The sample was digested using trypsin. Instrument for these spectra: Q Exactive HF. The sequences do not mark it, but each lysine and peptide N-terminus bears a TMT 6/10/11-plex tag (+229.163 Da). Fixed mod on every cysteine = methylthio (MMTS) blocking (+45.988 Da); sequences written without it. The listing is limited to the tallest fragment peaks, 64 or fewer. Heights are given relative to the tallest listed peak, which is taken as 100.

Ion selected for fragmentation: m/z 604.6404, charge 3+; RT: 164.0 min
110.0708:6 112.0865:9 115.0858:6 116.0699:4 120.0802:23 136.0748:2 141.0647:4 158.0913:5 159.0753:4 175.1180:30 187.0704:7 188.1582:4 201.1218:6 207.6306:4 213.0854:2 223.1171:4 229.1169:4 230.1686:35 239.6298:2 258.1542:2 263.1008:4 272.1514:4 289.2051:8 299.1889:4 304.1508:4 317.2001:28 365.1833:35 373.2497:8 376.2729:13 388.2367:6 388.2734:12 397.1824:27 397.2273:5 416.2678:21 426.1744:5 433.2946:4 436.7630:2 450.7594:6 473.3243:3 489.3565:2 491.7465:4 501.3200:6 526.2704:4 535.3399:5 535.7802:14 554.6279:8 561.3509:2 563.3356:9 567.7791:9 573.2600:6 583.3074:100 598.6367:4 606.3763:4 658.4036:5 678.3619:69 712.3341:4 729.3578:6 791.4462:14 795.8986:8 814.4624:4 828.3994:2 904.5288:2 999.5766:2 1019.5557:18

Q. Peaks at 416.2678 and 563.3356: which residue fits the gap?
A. The gap is 147.0678, which matches phenylalanine (F), residue mass 147.0684.

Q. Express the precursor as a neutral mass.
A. The m/z less the proton mass (1.00728), all multiplied by 3, is 1810.899 Da.

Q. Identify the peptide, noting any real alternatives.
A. SVFDILDGEEM(+15.99)RR (firm, 99%)

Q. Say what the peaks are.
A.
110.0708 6 ?
112.0865 9 imm. R-NH3
115.0858 6 ?
116.0699 4 ?
120.0802 23 imm. F
136.0748 2 ?
141.0647 4 ?
158.0913 5 y1-NH3+
159.0753 4 int. GE-CO
175.1180 30 y1+
187.0704 7 int. GE
188.1582 4 ?
201.1218 6 int. DI-CO
207.6306 4 y3-CH4SO++
213.0854 2 ?
223.1171 4 ?
229.1169 4 int. DI
230.1686 35 cleaved tag
239.6298 2 y3++
258.1542 2 ?
263.1008 4 int. FD
272.1514 4 y4-CH4SO++
289.2051 8 a1+
299.1889 4 ?
304.1508 4 y4++
317.2001 28 b1+
365.1833 35 y6-CH4SO++
373.2497 8 ?
376.2729 13 ?
388.2367 6 ?
388.2734 12 a2+
397.1824 27 y6++
397.2273 5 ?
416.2678 21 b2+
426.1744 5 ?
433.2946 4 ?
436.7630 2 ?
450.7594 6 ?
473.3243 3 ?
489.3565 2 ?
491.7465 4 ?
501.3200 6 ?
526.2704 4 ?
535.3399 5 a3+
535.7802 14 y9-CH4SO++
554.6279 8 ?
561.3509 2 ?
563.3356 9 b3+
567.7791 9 y9++
573.2600 6 ?
583.3074 100 precursor-CH4SO+++
598.6367 4 precursor-H2O+++
606.3763 4 ?
658.4036 5 ?
678.3619 69 b4+
712.3341 4 ?
729.3578 6 y6-CH4SO+
791.4462 14 b5+
795.8986 8 ?
814.4624 4 ?
828.3994 2 ?
904.5288 2 b6+
999.5766 2 ?
1019.5557 18 b7+